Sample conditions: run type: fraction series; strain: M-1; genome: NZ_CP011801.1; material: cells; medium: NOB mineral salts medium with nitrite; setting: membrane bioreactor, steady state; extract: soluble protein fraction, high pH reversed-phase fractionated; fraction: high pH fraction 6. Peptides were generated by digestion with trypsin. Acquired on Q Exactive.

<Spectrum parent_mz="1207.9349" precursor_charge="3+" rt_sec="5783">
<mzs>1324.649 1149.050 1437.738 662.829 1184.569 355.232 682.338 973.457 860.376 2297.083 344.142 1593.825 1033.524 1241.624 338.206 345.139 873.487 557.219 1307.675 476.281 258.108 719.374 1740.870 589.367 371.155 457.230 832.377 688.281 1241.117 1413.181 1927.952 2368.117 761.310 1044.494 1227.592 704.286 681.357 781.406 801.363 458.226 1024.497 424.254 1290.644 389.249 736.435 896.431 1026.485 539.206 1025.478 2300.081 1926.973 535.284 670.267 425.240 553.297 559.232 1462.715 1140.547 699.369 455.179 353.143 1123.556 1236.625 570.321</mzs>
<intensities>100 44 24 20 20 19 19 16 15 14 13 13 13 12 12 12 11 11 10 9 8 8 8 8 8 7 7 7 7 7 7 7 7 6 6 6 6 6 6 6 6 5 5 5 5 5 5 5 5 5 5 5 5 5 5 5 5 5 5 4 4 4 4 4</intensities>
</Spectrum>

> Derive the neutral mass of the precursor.
The neutral mass is 3620.783 Da, from (m/z − 1.00728) × 3.

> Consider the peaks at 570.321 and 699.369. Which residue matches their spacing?
With a residue mass of 129.043, glutamate (E) matches the gap of 129.048.

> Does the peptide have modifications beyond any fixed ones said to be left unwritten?
Yes. The peptide carries the following: carbamidomethylation on C26.

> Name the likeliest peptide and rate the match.
QLLSQEVDEVIAPGSEGEFGVLPGHC[+57.0215]HFLSTLR
Estimated probability: 99%

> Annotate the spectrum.
389.249: y3 +TLR; 476.281: y4 +S; 589.367: y5 +L; 736.435: y6 +F; 873.487: y7 +H; 1033.524: y8 +C[+57.0215]; 1227.592: y10 +GH; 1324.649: y11 +P; 662.829: y11^2; 1437.738: y12 +L; 719.374: y12^2; 1593.825: y14 +GV; 1740.870: y15 +F; 1926.973: y17 +GE; 2297.083: y21; 1149.050: y21^2; 2368.117: y22 +A; 1184.569: y22^2; 1241.117: y23^2 +I; 1290.644: y24^2 +V; 355.232: b3 +QLL; 570.321: b5 +SQ; 699.369: b6 +E; 1140.547: y21-17^2; 338.206: b3-17; 424.254: b4-18; 425.240: b4-17; 553.297: b5-17; 681.357: b6-18; 682.338: b6-17; 781.406: b7-17; 896.431: b8-17; 1024.497: b9-18; 1025.478: b9-17; 1123.556: b10-18; 1236.625: b11-18; 1307.675: b12-18; 1462.715: b14-17; 258.108: QE internal; 344.142: EVD internal; 345.139: SQE internal; 371.155: PGSE internal; 458.226: LSQE internal; 557.219: PGSEGE internal; 1026.485: b9-17 13C; 1241.624: y23^2 13C

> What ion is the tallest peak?
mz=1324.649; ion=y11; description=the last 11 residues (PGHCHFLSTLR), charge 1+